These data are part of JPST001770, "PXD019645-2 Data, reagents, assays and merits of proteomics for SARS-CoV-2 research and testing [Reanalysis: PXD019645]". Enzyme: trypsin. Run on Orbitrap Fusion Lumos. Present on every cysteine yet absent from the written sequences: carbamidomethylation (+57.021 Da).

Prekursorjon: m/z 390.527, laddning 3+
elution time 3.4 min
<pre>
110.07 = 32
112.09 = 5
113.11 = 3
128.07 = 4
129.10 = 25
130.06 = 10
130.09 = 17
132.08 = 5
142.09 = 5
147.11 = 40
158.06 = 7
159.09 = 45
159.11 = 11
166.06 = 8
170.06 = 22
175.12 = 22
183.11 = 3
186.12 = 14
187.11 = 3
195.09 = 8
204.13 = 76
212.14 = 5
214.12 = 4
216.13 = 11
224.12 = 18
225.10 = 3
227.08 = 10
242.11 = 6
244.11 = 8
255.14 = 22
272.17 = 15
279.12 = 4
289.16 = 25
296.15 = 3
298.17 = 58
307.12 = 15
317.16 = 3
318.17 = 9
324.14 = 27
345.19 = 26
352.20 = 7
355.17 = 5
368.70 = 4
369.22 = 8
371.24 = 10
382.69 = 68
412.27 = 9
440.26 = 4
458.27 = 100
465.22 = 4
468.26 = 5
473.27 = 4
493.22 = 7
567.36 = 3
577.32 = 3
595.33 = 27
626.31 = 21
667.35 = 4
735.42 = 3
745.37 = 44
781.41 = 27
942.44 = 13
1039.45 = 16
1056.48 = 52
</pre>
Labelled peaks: y_1 (175.12), y_2 (272.17), y_3 (369.22), y_5 (626.31), y_7 (942.44), y_8 (1056.48), y_2-NH3 (255.14), y_3-NH3 (352.20), y_8-NH3 (1039.45), imm R-NH3 (112.09)
Plausible peptides:
- LNCRPCPPR (95%)
Modified residues: only the fixed ones
Elemental formula: C47H80N18O13S2
Calculated monoisotopic mass: 1168.5594 Da
Share of listed intensity explained: 17%
Cleavages seen: 6 of 8
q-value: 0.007
Observed mass: 1168.559 Da